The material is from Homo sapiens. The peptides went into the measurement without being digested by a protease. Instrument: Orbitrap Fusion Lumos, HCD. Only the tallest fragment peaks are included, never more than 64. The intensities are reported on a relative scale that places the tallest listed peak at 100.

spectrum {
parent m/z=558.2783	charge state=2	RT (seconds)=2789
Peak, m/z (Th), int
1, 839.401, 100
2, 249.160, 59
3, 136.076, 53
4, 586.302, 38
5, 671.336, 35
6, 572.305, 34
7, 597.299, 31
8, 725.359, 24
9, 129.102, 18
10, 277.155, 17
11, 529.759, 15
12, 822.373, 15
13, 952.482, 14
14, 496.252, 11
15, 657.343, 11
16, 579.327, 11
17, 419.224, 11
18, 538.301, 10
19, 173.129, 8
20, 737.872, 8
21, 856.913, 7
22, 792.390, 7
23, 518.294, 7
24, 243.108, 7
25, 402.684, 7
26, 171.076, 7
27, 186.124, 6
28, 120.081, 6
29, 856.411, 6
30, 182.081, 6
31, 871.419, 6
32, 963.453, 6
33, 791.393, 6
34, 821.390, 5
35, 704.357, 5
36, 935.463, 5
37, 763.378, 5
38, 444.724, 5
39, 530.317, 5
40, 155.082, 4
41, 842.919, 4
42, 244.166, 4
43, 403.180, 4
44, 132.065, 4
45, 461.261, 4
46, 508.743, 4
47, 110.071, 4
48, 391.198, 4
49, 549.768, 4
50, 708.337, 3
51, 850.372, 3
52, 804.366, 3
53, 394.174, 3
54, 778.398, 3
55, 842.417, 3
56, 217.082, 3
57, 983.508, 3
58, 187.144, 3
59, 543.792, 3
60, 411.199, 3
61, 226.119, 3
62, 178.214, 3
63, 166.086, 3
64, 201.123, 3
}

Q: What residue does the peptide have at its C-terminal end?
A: That is phenylalanine (F).

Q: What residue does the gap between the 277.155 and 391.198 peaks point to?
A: A residue mass of 114.043, that of asparagine (N), matches the observed gap of 114.043.

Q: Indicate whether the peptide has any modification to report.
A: No reportable modification.

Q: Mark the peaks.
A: 120.081 -> imm. F | 136.076 -> imm. Y | 166.086 -> y1 | 243.108 -> int NQ | 249.160 -> a2 | 277.155 -> b2 | 391.198 -> b3 | 411.199 -> y7-H2O^2 | 496.252 -> y4 | 549.768 -> parent-NH3^2 | 597.299 -> y5 | 708.337 -> y6-NH3 | 725.359 -> y6 | 821.390 -> y7-H2O | 822.373 -> y7-NH3 | 839.401 -> y7 | 935.463 -> y8-NH3 | 952.482 -> y8

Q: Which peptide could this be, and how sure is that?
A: YLNQTSRSF, probability 0.99

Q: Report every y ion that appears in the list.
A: y1, y4, y5, y6, y7 and y8.

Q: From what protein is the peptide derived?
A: Squalene synthase (FDFT1, P37268), residues 46 to 54.

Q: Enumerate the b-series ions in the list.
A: b2 and b3.